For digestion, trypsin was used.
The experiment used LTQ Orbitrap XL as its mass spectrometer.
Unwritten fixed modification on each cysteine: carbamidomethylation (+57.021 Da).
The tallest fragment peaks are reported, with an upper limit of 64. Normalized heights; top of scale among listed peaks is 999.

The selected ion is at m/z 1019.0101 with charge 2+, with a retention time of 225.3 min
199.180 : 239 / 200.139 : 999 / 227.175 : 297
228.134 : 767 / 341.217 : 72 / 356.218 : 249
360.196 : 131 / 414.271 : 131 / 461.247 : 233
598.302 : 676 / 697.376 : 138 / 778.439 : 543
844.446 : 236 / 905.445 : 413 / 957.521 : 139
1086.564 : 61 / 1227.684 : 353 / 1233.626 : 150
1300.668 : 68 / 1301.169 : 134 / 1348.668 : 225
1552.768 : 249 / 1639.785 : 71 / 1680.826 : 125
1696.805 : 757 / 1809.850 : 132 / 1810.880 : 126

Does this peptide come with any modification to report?
None.

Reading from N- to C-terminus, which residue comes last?
The residue is arginine (R).

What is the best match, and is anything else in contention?
NILGSGFDFELFVHTGAGR (0.99)

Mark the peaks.
200.139 a2, 228.134 b2, 1696.805 y16, 598.302 y6, 905.445 y17++, 227.175 internal IL, 1552.768 y14, 199.180 internal IL-CO, 844.446 y8, 461.247 y5, 1348.668 y12, 1233.626 y11, 957.521 y9, 697.376 y7, 360.196 y4, 341.217 b3, 1639.785 y15, 1086.564 y10

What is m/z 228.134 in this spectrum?
The peak at m/z 228.134 is the ion b2, which here means the first 2 residues (NI), charge 1+.

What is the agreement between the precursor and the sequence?
The computed m/z is 1019.0131; the error is therefore -2.9 ppm.

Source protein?
NADH-quinone oxidoreductase subunit F (nuoF, Q88FH3), residues 167 to 185.